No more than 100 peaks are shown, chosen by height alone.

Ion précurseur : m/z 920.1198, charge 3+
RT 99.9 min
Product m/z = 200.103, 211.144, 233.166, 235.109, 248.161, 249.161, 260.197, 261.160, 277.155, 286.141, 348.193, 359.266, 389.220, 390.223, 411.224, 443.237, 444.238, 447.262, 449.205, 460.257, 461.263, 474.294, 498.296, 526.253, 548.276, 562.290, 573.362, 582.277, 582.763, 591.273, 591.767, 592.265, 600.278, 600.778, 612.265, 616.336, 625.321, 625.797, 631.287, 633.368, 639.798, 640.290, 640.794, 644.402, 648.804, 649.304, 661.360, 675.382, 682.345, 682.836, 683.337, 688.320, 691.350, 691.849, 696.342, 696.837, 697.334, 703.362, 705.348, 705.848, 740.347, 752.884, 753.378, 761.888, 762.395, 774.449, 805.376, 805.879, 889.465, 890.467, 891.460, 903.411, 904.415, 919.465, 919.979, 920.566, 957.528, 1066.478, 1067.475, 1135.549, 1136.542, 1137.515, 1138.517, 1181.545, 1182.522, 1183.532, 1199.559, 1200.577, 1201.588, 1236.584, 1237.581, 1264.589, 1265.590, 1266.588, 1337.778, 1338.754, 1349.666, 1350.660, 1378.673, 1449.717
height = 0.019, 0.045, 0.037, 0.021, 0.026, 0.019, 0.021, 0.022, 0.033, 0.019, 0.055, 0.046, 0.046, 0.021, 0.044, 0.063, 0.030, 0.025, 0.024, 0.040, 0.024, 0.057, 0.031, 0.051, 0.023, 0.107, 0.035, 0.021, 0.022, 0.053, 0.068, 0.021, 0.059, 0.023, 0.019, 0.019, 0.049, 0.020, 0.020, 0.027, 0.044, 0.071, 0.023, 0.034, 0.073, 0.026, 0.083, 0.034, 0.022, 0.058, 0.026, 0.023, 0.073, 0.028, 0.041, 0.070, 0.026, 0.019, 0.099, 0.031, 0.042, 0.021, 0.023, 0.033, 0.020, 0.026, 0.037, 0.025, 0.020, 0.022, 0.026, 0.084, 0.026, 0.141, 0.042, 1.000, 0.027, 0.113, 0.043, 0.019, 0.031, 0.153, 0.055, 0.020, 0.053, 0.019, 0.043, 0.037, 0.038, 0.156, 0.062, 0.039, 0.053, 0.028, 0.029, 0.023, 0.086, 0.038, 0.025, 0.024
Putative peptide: QKDNIHDFSNPLIVAYYDVDYTK
Reliability: 99%
Chemical formula: C126H184N30O40 | Precursor error: +3.2 ppm | Matched intensity: 41% | Cleavages seen: 12 of 22 | Species: Bombyx mori | Measured neutral mass: 2757.338 Da | Residues whose order the peaks leave open: Q1-N10, T22-K23
What each peak is:
* 211.144 = int(PL)
* 235.109 = b4-NH3 2+
* 248.161 = y2
* 411.224 = y3
* 447.262 = int(IVAY)
* 526.253 = y4
* 591.273 = b10-H2O 2+
* 591.767 = b10-NH3 2+
* 592.265 = b10-NH3 2+ isotope
* 600.278 = b10 2+
* 600.778 = b10 2+ isotope
* 625.321 = y5
* 639.798 = b11-H2O 2+
* 640.290 = b11-NH3 2+
* 640.794 = b11-NH3 2+ isotope
* 648.804 = b11 2+
* 649.304 = b11 2+ isotope
* 696.342 = b12-H2O 2+
* 696.837 = b12-NH3 2+
* 697.334 = b12-NH3 2+ isotope
* 705.348 = b12 2+
* 705.848 = b12 2+ isotope
* 740.347 = y6
* 752.884 = b13-H2O 2+
* 753.378 = b13-NH3 2+
* 761.888 = b13 2+
* 762.395 = b13 2+ isotope
* 903.411 = y7
* 904.415 = y7 isotope
* 1066.478 = y8
* 1067.475 = y8 isotope
* 1137.515 = y9
* 1138.517 = y9 isotope
* 1181.545 = b10-H2O
* 1182.522 = b10-NH3
* 1183.532 = b10-NH3 isotope
* 1199.559 = b10
* 1236.584 = y10
* 1237.581 = y10 isotope
* 1349.666 = y11
* 1350.660 = y11 isotope

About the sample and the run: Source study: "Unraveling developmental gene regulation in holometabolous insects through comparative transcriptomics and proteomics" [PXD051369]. Sample source (organism): Bombyx mori. Recorded for this sample: material: whole animal; time: pupa, day 3 post-pupation; stage: pupa. Protease: trypsin. Acquisition: HCD on Orbitrap Exploris 480.